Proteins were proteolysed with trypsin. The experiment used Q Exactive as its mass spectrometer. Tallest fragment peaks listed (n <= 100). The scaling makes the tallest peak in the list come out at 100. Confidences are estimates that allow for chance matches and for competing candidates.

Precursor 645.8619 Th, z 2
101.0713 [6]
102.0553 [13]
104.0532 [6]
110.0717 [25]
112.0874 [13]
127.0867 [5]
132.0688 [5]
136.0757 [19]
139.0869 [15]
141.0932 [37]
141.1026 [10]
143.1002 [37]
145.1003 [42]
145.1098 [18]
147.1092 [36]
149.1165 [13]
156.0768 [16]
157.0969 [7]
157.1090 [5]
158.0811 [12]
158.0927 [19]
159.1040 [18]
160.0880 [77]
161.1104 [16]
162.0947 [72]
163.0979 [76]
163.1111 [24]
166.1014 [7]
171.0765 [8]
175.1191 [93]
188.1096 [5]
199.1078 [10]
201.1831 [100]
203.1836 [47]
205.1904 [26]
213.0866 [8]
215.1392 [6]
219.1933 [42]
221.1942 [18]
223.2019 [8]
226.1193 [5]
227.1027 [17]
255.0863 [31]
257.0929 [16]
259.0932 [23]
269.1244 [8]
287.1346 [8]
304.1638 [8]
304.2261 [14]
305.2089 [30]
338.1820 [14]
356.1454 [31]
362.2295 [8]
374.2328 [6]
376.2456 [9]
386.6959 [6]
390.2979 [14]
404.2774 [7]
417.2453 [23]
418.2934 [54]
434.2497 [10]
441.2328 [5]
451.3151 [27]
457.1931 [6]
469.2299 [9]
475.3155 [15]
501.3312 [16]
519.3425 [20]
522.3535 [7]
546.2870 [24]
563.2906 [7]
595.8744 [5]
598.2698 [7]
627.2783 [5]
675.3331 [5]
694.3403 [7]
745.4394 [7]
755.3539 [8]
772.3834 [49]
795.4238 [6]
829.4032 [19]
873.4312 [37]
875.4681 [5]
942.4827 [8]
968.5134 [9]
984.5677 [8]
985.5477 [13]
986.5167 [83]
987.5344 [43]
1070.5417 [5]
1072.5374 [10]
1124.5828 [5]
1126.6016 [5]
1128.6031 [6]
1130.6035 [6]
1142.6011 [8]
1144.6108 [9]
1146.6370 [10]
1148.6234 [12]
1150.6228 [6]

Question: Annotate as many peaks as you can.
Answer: immonium E 102.06, immonium R-NH3 112.09, y1-H2O+ 157.11, y1-NH3+ 158.09, y1+ 175.12, y2-NH3+ 287.13, y2+ 304.16, PEE internal 356.15, y6++ 386.70, a1+ 390.30, y3+ 417.25, b1+ 418.29, TPEE internal 457.19, PEEI internal 469.23, b2-H2O+ 501.33, b2+ 519.34, y4+ 546.29, PEEIE internal 598.27, y5+ 675.33, b4+ 745.44, y6-NH3+ 755.35, y6+ 772.38, y7+ 873.43

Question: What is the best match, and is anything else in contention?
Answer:
- (+304.21)-LTPEEIER (98%)

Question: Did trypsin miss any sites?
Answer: Missed sites: 0.

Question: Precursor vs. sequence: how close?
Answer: m/z (calc) = 645.8640; error = -3.2 ppm.

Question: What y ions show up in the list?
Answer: y1, y2, y3, y4, y5, y6 and y7.

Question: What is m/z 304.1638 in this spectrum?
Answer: At m/z 304.1638: y2+, corresponding to the last 2 residues (ER), charge 1+.